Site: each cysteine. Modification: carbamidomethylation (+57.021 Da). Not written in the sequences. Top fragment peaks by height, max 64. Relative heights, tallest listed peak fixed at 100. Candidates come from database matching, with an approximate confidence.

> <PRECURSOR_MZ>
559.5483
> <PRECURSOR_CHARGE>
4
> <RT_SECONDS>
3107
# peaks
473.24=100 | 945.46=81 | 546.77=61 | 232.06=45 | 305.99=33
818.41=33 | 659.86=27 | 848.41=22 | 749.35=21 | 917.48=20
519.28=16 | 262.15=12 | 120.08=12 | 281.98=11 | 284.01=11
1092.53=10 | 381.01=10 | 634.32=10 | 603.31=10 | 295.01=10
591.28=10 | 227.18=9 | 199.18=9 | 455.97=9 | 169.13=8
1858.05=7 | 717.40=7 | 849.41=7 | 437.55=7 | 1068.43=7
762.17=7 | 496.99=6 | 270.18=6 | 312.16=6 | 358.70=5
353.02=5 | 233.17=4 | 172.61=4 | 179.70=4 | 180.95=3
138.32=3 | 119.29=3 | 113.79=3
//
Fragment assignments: 262.15 (y2+) | 519.28 (y4+) | 634.32 (y5+) | 749.35 (y6+) | 848.41 (y7+) | 945.46 (y8+) | 473.24 (y8++) | 1092.53 (y9+) | 546.77 (y9++) | 603.31 (y10++) | 659.86 (y11++) | 591.28 (b5+) | 818.41 (b8+) | 917.48 (b9+) | 199.18 (int. LL-CO) | 227.18 (int. LL) | 270.18 (int. GVL) | 312.16 (int. PVD) | 120.08 (Imm-F)
Leading candidate: M(ox)KDLSLGGVLLFPVDDKESR
Certainty: 99%
Calculated monoisotopic mass: 2234.1617 Da; Error: +1.1 ppm; Explained intensity: 68%; Cleavages seen: 11 of 19; Protein match: Chromodomain-helicase-DNA-binding protein 1-like (CHD1L, Q86WJ1); Order not shown by the fragments: M1-S5, L6-G8, K17-E18, S19-R20

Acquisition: This sample is of Homo sapiens origin. For digestion, trypsin was used. Fragment ions were generated by HCD.